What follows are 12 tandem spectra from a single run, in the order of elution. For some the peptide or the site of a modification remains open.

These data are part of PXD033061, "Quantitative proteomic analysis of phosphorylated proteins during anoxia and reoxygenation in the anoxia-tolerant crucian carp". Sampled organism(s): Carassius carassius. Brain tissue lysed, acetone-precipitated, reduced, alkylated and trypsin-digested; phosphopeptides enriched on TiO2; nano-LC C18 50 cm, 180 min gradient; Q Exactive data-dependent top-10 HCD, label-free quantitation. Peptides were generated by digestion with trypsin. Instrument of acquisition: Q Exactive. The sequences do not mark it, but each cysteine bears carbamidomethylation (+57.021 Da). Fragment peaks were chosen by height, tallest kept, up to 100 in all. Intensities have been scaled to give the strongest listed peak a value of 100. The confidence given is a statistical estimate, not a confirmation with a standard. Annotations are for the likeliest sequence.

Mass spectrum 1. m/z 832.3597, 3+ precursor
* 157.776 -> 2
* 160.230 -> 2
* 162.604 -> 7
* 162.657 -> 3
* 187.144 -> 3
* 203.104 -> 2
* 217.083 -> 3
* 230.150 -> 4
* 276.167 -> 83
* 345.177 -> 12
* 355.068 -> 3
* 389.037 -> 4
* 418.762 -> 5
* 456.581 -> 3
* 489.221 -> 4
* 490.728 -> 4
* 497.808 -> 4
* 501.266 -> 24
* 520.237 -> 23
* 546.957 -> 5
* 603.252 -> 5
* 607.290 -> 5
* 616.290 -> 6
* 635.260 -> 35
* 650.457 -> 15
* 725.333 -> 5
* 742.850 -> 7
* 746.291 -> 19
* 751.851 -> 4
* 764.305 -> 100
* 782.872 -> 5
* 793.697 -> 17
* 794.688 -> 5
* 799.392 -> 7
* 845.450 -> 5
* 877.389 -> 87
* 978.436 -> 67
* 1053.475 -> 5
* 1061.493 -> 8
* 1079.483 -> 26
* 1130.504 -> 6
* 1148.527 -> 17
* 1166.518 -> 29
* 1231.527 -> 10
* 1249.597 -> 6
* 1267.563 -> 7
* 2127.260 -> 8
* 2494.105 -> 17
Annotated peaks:
  276.167 y2
  520.237 y4
  635.260 y5
  764.305 y6
  877.389 y7
  978.436 y8
  1079.483 y9
  1166.518 y10
  1267.563 y11
  230.150 b2
  345.177 b3
  501.266 b5
  746.291 y6-H2O
  616.290 b12-H3PO4++
  203.104 internal-TT
  217.083 internal-TD
Match: KTDGVKESSES[+79.9663]TSTTIEDEDTR (0.65); or KTDGVKESS[+79.9663]ESTSTTIEDEDTR (0.25); or KTDGVKES[+79.9663]SESTSTTIEDEDTR (0.05)
From protein: calcium/calmodulin-dependent protein kinase (LOC113038291, A0A6P6IUF3)

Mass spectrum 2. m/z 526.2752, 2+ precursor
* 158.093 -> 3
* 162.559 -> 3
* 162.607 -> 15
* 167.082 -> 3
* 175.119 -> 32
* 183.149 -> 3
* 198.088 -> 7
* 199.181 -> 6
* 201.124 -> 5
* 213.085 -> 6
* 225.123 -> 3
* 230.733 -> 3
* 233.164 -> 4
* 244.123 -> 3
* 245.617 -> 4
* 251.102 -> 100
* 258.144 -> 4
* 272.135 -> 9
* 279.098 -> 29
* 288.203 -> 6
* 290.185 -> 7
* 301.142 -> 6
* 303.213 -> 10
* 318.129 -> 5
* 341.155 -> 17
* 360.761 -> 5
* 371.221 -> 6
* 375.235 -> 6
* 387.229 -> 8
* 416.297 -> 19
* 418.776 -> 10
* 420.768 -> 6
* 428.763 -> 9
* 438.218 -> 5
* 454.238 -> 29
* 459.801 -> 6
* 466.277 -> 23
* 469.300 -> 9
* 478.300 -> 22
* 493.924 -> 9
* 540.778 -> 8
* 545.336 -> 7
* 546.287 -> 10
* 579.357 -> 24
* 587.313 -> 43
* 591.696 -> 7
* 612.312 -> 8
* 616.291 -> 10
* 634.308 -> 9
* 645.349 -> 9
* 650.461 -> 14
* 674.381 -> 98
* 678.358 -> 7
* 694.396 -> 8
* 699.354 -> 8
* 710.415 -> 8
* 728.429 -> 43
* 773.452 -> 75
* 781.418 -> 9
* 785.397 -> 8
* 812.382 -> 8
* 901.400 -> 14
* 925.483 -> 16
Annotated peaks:
  303.213 y2
  416.297 y3
  545.336 y4
  674.381 y5
  773.452 y6
  387.229 y6++
  279.098 b2
  251.102 a2
Match: DYVEEIRK (0.80); or something unlisted (0.20)

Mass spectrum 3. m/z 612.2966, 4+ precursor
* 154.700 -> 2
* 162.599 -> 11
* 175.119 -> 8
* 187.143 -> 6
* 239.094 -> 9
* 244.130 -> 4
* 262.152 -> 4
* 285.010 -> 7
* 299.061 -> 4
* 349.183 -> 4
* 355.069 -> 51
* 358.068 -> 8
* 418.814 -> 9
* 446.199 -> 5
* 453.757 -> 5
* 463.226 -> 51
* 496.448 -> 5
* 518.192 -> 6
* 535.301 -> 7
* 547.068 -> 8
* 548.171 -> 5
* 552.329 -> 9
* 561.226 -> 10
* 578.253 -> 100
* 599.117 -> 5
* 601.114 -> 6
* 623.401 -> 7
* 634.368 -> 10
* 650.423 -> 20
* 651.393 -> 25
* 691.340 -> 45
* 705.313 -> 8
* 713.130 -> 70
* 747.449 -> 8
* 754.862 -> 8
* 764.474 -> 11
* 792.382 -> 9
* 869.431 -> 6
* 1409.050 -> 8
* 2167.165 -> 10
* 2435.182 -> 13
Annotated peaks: none
Match: unassigned

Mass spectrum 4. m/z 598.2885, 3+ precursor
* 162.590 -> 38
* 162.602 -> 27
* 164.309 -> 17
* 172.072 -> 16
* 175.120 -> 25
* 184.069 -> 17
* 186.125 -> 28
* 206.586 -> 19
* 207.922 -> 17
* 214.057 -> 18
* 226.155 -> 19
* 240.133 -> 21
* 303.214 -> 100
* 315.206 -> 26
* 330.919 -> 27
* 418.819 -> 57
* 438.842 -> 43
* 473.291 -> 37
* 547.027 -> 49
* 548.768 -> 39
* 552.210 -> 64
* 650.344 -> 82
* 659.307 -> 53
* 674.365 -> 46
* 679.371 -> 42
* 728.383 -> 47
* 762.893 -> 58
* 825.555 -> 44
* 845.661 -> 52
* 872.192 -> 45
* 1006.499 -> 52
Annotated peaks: none
Match: no reliable match

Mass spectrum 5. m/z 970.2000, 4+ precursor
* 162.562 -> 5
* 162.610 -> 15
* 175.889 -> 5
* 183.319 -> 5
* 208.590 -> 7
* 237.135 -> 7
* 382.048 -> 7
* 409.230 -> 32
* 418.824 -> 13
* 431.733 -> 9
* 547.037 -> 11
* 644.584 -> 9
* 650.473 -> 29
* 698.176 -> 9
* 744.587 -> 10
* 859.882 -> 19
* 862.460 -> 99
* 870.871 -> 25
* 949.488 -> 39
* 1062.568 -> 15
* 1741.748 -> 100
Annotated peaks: none
Match: no peptide assigned

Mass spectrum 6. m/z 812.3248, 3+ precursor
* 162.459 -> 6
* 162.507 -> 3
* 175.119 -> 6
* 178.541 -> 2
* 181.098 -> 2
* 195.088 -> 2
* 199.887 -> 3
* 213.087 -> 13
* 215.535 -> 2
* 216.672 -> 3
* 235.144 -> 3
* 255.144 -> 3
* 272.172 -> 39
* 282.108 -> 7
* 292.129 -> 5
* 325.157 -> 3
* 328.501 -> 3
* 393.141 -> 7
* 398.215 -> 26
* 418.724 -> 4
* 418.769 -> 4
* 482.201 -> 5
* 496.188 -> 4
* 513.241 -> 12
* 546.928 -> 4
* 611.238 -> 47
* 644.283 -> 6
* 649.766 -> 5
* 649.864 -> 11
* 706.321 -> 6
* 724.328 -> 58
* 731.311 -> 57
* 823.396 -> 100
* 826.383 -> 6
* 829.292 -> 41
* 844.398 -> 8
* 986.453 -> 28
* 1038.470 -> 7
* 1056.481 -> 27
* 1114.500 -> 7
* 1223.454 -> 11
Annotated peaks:
  175.119 y1
  272.172 y2
  496.188 y4
  829.292 y7
  482.201 b5
  611.238 b6
  724.328 b7
  823.396 b8
  986.453 b9
  1114.500 b10
  255.144 y2-NH3
  398.215 y4-H3PO4
  513.241 y5-H3PO4
  644.283 y6-H3PO4
  731.311 y7-H3PO4
  844.398 y8-H3PO4
  1056.481 y10-H3PO4
  1223.454 y11-H3PO4
  706.321 b7-H2O
  195.088 internal-HG
  213.087 internal-PD
  292.129 internal-YQ
Match: TDHGAEIVYQS[+79.9663]PDISMDGS[+79.9663]PR (0.99)
Elemental formula: C95H149N27O42P2S
Monoisotopic mass: 2433.9549 Da
Precursor error: -1.0 ppm

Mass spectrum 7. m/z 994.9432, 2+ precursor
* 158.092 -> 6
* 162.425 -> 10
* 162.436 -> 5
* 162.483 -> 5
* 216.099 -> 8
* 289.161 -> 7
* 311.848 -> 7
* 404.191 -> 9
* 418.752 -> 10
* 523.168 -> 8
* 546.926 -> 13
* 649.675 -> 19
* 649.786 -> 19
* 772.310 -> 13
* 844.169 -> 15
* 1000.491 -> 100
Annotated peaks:
  404.191 y3
  1000.491 y9
  216.099 b2
  158.092 y1-NH3
Match: NTSALATYS[+79.9663]PPMGTLNDR (0.35); or NTSALAT[+79.9663]YSPPMGTLNDR (0.05); or something unlisted (0.60)

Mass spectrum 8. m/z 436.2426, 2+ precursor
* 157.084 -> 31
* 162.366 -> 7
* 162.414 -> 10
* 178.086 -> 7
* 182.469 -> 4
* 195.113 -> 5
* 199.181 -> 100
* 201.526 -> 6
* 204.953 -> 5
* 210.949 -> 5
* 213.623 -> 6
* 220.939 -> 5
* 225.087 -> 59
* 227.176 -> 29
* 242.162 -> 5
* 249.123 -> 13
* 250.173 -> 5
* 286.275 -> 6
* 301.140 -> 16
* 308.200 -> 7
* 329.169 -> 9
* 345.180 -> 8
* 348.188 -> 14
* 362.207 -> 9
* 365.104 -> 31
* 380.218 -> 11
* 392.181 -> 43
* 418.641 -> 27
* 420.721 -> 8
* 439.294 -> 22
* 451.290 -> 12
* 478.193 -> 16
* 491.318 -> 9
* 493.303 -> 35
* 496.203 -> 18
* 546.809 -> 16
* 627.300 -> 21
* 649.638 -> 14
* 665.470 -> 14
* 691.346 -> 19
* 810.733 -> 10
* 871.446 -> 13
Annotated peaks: none
Match: unknown

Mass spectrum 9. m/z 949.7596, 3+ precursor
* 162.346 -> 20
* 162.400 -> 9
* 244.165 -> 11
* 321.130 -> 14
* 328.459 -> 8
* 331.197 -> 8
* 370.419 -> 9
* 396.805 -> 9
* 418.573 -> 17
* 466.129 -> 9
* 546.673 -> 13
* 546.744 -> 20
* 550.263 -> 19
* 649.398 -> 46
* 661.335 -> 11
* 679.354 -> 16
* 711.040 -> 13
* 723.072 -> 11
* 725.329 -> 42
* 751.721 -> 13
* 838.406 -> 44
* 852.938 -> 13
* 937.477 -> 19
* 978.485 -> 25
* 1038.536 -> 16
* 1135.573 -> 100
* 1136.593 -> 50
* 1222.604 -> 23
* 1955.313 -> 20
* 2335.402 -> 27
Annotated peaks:
  244.165 y2
  331.197 y3
  725.329 y6
  838.406 y7
  937.477 y8
  1038.536 y9
  1135.573 y10
  1222.604 y11
  978.485 y19-H3PO4++
Match: QNLEKT[+79.9663]PPQTGS[+79.9663]PSSPTVLSCFSPK (0.60); or QNLEKT[+79.9663]PPQTGSPS[+79.9663]SPTVLSCFSPK (0.10); or QNLEKT[+79.9663]PPQTGSPSS[+79.9663]PTVLSCFSPK (0.05); or QNLEKT[+79.9663]PPQT[+79.9663]GSPSSPTVLSCFSPK (0.05); or something unlisted (0.20)

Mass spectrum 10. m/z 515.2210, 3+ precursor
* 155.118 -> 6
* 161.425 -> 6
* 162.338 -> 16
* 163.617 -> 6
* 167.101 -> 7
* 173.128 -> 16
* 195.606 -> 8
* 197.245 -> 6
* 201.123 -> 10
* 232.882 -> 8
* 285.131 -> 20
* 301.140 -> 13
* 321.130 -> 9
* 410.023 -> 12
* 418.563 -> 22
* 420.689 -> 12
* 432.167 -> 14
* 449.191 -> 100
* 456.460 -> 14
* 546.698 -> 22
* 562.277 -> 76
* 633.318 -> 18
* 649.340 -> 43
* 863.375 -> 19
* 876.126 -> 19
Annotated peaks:
  449.191 y3
  562.277 y4
  633.318 y5
  863.375 y7
  201.123 b2
  432.167 y3-NH3
  173.128 a2
Match: SLAES[+79.9663]IDDALNCR (0.80); or S[+79.9663]LAESIDDALNCR (0.10)

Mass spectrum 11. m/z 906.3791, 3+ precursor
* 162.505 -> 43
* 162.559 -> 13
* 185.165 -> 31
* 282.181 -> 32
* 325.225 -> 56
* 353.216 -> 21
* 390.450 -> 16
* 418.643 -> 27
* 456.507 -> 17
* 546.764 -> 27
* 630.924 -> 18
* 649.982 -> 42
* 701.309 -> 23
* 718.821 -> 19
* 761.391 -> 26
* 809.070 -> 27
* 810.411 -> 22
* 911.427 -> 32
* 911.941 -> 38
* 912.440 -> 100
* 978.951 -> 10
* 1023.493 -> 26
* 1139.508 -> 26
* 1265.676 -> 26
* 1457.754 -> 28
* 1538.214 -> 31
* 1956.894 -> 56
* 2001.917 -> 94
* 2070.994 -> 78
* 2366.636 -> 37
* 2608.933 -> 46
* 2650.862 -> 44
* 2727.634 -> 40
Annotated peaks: none
Match: no reliable match

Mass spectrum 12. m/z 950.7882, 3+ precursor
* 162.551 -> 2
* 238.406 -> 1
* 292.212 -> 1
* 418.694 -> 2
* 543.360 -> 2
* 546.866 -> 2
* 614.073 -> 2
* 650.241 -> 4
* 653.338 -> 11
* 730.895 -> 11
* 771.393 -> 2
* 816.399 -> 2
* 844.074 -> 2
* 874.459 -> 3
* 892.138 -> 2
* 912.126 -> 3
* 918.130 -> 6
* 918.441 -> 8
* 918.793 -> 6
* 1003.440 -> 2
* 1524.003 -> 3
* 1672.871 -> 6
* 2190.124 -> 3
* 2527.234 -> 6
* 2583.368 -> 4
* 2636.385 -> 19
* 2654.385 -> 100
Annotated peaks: none
Match: unknown